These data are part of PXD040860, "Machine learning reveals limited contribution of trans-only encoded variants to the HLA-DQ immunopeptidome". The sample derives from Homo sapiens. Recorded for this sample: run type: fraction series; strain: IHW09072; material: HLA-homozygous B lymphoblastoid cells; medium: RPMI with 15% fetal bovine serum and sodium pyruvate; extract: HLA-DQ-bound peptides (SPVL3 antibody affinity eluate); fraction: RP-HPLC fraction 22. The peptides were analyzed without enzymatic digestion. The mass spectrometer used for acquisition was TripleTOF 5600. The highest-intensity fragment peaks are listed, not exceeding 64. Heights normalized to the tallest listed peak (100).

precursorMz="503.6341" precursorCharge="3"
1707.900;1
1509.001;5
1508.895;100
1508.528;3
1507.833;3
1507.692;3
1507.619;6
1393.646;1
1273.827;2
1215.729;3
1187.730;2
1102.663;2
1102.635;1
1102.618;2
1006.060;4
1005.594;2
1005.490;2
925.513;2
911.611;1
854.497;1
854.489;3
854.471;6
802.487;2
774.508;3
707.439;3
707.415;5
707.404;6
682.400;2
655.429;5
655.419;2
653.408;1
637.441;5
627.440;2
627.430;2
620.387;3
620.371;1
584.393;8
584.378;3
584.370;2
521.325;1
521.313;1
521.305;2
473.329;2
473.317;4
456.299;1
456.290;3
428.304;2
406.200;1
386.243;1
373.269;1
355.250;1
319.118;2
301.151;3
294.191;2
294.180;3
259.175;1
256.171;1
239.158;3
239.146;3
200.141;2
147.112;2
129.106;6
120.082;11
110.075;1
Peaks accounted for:
y1+: 147.112
y2+: 294.180
y4+: 521.305
y5+: 620.371
y6+: 707.404
y7+: 854.471
y8+: 925.513
b3+: 355.250
b4+: 456.290
b5+: 584.393
b6+: 655.429
b7+: 802.487
b10+: 1102.635
b11+: 1215.729
b2-NH3+: 239.146
a6+: 627.430
p+: 1508.895
int. SVN: 301.151
F immonium: 120.082
Peptide: VRVTKAFSVNIFK (confidence 99%)
PTMs: none; Calculated monoisotopic mass: 1507.8875 Da; Precursor mass error: -4.6 ppm; Source protein: Lysosome-associated membrane glycoprotein 1 (LAMP1, P11279); Species: Homo sapiens; Precursor neutral mass: 1507.880 Da; Order not fixed by the main ion series: V1-V3